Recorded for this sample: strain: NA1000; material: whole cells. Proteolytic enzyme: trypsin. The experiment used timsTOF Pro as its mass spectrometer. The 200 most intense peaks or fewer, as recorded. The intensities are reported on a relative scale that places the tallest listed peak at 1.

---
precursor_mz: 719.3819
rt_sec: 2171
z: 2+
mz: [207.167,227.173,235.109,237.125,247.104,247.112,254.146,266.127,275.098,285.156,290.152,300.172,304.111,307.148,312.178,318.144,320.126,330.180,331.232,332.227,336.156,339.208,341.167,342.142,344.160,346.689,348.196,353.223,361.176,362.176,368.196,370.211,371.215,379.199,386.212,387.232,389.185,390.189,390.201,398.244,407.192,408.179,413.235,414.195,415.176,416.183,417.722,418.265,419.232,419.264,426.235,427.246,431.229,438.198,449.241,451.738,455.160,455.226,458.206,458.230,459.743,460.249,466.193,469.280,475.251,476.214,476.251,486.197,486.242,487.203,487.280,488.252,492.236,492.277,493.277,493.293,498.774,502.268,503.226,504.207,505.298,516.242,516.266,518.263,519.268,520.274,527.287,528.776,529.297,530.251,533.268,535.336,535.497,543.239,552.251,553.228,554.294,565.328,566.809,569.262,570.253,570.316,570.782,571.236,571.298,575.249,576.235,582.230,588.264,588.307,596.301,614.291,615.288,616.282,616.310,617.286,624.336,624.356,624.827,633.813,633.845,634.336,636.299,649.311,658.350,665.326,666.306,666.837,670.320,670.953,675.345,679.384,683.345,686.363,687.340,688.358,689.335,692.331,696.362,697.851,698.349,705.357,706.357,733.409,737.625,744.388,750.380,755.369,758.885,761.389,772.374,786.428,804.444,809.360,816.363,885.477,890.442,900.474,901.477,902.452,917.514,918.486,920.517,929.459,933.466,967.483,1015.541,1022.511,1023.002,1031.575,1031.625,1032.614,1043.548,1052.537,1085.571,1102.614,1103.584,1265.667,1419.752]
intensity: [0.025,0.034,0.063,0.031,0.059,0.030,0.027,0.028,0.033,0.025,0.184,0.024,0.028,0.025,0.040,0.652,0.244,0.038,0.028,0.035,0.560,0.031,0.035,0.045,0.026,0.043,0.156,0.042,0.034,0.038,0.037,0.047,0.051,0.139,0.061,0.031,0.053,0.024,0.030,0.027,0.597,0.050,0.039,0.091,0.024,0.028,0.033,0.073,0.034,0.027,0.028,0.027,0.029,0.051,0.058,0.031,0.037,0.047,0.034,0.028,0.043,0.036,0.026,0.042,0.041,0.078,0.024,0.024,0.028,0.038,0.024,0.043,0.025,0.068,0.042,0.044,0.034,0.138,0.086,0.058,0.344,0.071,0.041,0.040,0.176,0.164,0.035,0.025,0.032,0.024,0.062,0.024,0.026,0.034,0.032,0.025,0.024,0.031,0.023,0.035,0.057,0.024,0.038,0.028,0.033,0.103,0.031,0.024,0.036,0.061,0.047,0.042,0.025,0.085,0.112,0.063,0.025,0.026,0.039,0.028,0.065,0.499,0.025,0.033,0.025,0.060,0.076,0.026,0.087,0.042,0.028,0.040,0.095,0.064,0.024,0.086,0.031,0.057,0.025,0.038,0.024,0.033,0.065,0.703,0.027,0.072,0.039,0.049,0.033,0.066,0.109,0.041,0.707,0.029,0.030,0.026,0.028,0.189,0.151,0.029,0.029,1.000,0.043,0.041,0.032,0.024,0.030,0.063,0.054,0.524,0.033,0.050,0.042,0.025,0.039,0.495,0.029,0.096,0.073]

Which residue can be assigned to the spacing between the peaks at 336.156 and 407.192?
Gap of 71.036 observed, consistent with residue mass 71.037 for alanine (A).

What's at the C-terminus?
Lysine, symbol K.

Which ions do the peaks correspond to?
{"331.23": "y3", "418.27": "y4", "505.30": "y5", "634.34": "y6", "733.41": "y7", "804.44": "y8", "918.49": "y9", "459.74": "y9(2+)", "1031.58": "y10", "1102.61": "y11", "1265.67": "y12", "336.16": "b3", "407.19": "b4", "705.36": "b7", "933.47": "b9", "487.28": "y5-H2O", "900.47": "y9-H2O", "1085.57": "y11-NH3", "624.34": "y12-H2O(2+)", "624.83": "y12-NH3(2+)", "675.35": "y13-NH3(2+)", "318.14": "b3-H2O", "389.19": "b4-H2O", "502.27": "b5-H2O", "616.31": "b6-H2O", "687.34": "b7-H2O", "379.20": "a4", "235.11": "internal-YA", "285.16": "internal-NAV", "304.11": "internal-Q[+0.9840]SS", "370.21": "internal-AINA", "414.20": "internal-NAVQ[+0.9840]", "449.24": "internal-TYAI", "390.19": "b4-H2O+i", "419.26": "y4+i", "460.25": "y9(2+)+i", "901.48": "y9-H2O+i"}

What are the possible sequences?
ATYAINAVQ[+0.9840]SSLAK
Match confidence: 0.99
Other possibilities: none